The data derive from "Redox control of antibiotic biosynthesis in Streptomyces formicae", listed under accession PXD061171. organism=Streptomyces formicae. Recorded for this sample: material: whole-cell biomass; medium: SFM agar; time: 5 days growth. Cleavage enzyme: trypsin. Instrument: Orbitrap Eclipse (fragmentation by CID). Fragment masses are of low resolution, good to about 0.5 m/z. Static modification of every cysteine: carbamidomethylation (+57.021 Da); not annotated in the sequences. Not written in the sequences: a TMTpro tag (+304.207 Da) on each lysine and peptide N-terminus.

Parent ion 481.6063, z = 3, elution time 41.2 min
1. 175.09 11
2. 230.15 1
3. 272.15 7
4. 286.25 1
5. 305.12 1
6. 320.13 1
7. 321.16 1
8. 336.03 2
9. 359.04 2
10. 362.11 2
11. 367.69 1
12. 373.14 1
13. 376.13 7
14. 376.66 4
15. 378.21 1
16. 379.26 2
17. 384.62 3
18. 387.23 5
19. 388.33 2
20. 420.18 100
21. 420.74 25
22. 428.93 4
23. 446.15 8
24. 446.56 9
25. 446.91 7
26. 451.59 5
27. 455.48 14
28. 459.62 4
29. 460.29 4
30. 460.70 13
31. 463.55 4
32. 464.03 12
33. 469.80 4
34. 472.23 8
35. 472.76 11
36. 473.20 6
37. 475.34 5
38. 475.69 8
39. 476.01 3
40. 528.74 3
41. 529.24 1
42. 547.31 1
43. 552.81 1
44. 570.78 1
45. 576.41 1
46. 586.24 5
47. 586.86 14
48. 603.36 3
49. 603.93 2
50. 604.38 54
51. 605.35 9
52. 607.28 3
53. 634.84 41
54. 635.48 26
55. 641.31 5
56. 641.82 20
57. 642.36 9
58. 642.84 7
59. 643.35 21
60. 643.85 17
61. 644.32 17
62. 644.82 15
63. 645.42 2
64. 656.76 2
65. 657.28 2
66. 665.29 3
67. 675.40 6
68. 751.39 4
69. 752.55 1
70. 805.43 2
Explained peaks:
175.09,y(1) +R
387.23,y(3) +PD
420.18,y(7)^2
475.34,b(2) +GL
604.38,b(3) +E
675.40,b(4) +A
634.84,b(9)^2
388.33,y(3) 13C
605.35,b(3) 13C
Proposed peptides:
1. GLEAPQRPDR: 99%
Formula: C55[13C]7H104N18[15N]2O19
Calculated mass: 1441.7962 Da
Precursor error: +0.6 ppm
Matched intensity: 38%
Protein: Protein translocase subunit SecA (secA, A0A291Q9L4)
Position in protein: 888-897
Protein's organism: Streptomyces formicae
Residues whose order the peaks leave open: G1-L2, P5-R7, P8-D9